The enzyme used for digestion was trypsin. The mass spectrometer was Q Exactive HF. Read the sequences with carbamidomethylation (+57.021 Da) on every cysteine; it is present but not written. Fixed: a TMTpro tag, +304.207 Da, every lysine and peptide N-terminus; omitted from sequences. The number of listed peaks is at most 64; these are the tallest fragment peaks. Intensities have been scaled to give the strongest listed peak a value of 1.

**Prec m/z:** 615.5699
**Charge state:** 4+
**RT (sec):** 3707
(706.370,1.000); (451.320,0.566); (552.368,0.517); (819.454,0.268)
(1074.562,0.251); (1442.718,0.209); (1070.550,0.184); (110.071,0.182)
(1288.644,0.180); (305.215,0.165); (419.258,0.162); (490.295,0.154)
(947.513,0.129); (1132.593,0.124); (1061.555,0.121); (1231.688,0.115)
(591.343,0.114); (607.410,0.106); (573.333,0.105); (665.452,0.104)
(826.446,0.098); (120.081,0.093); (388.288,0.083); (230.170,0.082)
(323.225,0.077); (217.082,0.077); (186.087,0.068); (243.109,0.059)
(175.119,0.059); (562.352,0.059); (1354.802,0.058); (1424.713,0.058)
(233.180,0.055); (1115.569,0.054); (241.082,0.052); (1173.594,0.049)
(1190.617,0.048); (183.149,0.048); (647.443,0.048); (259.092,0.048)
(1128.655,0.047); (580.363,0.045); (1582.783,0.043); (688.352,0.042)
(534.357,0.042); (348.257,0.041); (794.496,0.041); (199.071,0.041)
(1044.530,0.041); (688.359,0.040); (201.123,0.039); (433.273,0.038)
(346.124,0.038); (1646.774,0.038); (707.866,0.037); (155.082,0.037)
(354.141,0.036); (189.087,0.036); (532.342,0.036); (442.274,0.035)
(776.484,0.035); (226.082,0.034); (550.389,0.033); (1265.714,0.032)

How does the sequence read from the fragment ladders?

The 4+ precursor at m/z 615.5699 corresponds to a neutral mass of 2458.250 Da.

y ions read from the C-terminal end; the starting point is water plus a proton (19.018):
y1 451.320: +432.302 = K(+304.21)
y2 552.368: +101.048 = T
y3 665.452: +113.084 = L/I
y4 794.496: +129.044 = E
The last y ion falls 1664.76 short of MH+, which corresponds to a stretch of undetermined residues

Here is the b series, read from the N-terminus and starting from a proton (1.007):
b1 419.258: +418.251 = N with the terminal +304.21
b2 490.295: +71.037 = A
b3 591.343: +101.048 = T
b4 706.370: +115.027 = D
b5 819.454: +113.084 = L/I
b6 947.513: +128.059 = Q
b7 1061.555: +114.042 = N
b8 1132.593: +71.038 = A

The complement of y 794.496 lies 533.18 from b 1132.593: a stretch of undetermined residues

Sequence with mass gaps: NATDLQNA[gap 533.18]ELTK. Read L as L or I.

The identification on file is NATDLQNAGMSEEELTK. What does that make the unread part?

533.18 Da is GMSEE, whose residues add up to 533.179.
Peptide mass: 2458.251 Da (calculated).

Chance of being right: 0.99
Peak assignments: NA internal (186.087), TD-CO internal (189.087), TD-H2O internal (199.071), TD internal (217.082), EE-H2O internal (241.082), QN internal (243.109), EE internal (259.092), intact tag (305.215), SEE internal (346.124), b_1 (419.258), y_1 (451.320), b_2 (490.295), y_2-H2O (534.357), y_2 (552.368), b_3-H2O (573.333), b_3 (591.343), y_3-H2O (647.443), y_3 (665.452), b_4-H2O (688.359), b_4 (706.370), y_4-H2O (776.484), y_4 (794.496), b_5 (819.454), b_6 (947.513), b_7-NH3 (1044.530), b_7 (1061.555), b_8-NH3 (1115.569), b_8 (1132.593)